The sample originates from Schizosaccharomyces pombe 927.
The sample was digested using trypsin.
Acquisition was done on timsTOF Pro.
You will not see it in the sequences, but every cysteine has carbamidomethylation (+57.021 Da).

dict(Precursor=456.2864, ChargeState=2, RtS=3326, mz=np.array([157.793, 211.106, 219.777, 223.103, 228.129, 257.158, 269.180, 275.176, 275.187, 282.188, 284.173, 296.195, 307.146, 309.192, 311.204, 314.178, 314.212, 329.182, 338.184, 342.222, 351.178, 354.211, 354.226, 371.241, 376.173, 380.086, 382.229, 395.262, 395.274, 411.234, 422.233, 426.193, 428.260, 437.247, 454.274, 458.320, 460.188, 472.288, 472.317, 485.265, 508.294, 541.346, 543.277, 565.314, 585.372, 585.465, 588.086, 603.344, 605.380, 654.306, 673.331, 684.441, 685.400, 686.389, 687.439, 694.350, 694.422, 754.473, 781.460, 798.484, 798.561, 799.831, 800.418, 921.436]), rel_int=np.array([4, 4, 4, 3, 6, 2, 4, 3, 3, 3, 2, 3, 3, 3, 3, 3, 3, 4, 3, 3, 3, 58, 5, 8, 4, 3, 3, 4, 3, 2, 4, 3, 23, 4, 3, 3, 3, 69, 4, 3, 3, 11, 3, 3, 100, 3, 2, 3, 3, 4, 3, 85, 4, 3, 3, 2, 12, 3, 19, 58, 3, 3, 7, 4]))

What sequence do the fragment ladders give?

Converting the precursor at m/z 456.2864 (2+) to neutral mass gives 910.558 Da.

Stepping through the y ions from the C-terminus, beginning from water plus a proton (19.018):
y? 371.241: +352.223 = a stretch that the mass alone does not identify
y? 472.288: +101.047 = T
y? 585.372: +113.084 = L/I
y? 684.441: +99.069 = V
y? 798.484: +114.043 = N
From: last y ion; to: whole peptide (MH+); difference: 113.08 = L/I

Result: LNVLT[352.223], incomplete where a mass is shown. Leu and Ile weigh the same, so both are written L.

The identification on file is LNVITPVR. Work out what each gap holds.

The gap of 352.223 is PVR, calculated 352.222.
Its calculated mass is 910.560 Da, and the precursor gives 910.558.

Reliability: 99%
Assignments: {"211.106": "b2-NH3", "257.158": "y2-NH3", "309.192": "b3-H2O", "354.211": "y3-NH3", "371.241": "y3", "454.274": "y4-H2O", "472.288": "y4", "585.372": "y5", "684.441": "y6", "781.460": "y7-NH3", "798.484": "y7"}